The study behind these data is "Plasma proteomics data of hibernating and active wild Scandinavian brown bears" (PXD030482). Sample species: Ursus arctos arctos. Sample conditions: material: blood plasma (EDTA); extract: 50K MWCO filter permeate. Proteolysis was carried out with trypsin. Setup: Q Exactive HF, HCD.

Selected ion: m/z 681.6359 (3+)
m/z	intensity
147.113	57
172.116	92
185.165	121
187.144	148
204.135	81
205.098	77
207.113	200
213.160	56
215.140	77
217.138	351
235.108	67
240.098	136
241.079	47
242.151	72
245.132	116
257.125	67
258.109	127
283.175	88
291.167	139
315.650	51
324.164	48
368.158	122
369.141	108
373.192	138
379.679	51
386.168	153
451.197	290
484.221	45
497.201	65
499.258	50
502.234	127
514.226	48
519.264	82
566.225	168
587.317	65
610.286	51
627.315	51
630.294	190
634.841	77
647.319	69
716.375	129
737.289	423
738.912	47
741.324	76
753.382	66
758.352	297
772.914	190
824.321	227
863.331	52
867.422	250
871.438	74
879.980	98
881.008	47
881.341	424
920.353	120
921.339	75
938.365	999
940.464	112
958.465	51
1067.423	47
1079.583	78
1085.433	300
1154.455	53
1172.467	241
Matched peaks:
| m/z | ion |
|---|---|
| 147.11 | y1 |
| 204.14 | y2 |
| 291.17 | y3 |
| 451.20 | y4 |
| 566.23 | y5 |
| 737.29 | y7 |
| 824.32 | y8 |
| 881.34 | y9 |
| 938.37 | y10 |
| 1085.43 | y11 |
| 1172.47 | y12 |
| 245.13 | b2 |
| 373.19 | b3 |
| 502.23 | b4 |
| 630.29 | b5 |
| 758.35 | b6 |
| 871.44 | b7 |
| 958.47 | b8 |
| 863.33 | y9-H2O |
| 920.35 | y10-H2O |
| 921.34 | y10-NH3 |
| 1067.42 | y11-H2O |
| 1154.46 | y12-H2O |
| 484.22 | b4-H2O |
| 741.32 | b6-NH3 |
| 940.46 | b8-H2O |
| 217.14 | a2 |
| 205.10 | int(FG) |
| 207.11 | int(SF-CO) |
| 235.11 | int(SF) |
| 240.10 | int(QE-H2O) |
| 242.15 | int(LQ) |
| 257.13 | int(QQ) |
| 258.11 | int(QE) |
| 368.16 | int(QEQ-H2O) |
| 386.17 | int(QEQ) |
| 514.23 | int(QEQQ) |
Call: MLQEQQLSFGGSGNDC(+57.02)SGK
Assignment confidence: 99%
Chemical formula: C82H131N25O32S2; Calculated monoisotopic mass: 2041.8833 Da; Matched intensity: 73%; Bonds covered: 16 of 18; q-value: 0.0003; Neutral mass: 2041.886 Da; Order not fixed by the main ion series: M1-L2, G13-N14